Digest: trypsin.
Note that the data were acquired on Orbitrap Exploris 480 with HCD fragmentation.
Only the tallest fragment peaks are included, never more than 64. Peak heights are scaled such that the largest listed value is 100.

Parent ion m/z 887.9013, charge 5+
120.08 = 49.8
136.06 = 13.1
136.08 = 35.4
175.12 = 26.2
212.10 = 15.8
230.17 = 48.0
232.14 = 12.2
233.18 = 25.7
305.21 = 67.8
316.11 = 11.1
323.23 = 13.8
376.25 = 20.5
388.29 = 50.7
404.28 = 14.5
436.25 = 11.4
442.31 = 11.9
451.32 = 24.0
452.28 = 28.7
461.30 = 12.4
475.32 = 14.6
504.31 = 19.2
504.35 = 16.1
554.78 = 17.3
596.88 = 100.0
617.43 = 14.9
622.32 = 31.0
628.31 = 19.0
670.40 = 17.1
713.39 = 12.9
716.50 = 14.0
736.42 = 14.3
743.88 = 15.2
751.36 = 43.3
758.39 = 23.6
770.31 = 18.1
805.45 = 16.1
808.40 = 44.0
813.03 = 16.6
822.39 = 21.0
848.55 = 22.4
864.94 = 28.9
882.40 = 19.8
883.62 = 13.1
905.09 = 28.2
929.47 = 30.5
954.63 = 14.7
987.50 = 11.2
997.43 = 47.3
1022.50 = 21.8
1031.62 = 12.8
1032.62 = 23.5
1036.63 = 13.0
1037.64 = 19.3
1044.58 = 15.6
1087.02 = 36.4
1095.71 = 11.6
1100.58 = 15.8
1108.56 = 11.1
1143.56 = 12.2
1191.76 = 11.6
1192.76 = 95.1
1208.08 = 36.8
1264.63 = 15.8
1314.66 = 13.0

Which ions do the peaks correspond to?
y1 +K[+304.2071] (451.32), y2 +K[+304.2071] (883.62), y2^2+ (442.31), y4 +PD (1095.71), y5 +P (1192.76), y5^2+ (596.88), y6^2+ +K[+304.2071] (813.03), y7^2+ +A (848.55), y8^2+ +L (905.09), y9^2+ +V (954.63), b1 +[+304.2071]-A (376.25), b3 +MD (622.32), b4 +E (751.36), b5 +M (882.40), b6 +N[+0.9840] (997.43), b8^2+ +GK[+304.2071] (743.88), b9^2+ +E (808.40), b10^2+ +I (864.94), b11^2+ +E (929.47), b13^2+ +GE (1022.50), b14^2+ +E (1087.02), b15^2+ +I (1143.56), b16^2+ +E (1208.08), b17^2+ +I (1264.63), EGE internal (316.11), AK[+304.2071] internal (504.35), LAK[+304.2071] internal (617.43), VLAK[+304.2071] internal (716.50), tag ion (305.21)

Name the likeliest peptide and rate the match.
{"[+304.2071]-AMDEMN[+0.9840]GK[+304.2071]EIEGEEIEIVLAK[+304.2071]PPDK[+304.2071]K[+304.2071]": "99%"}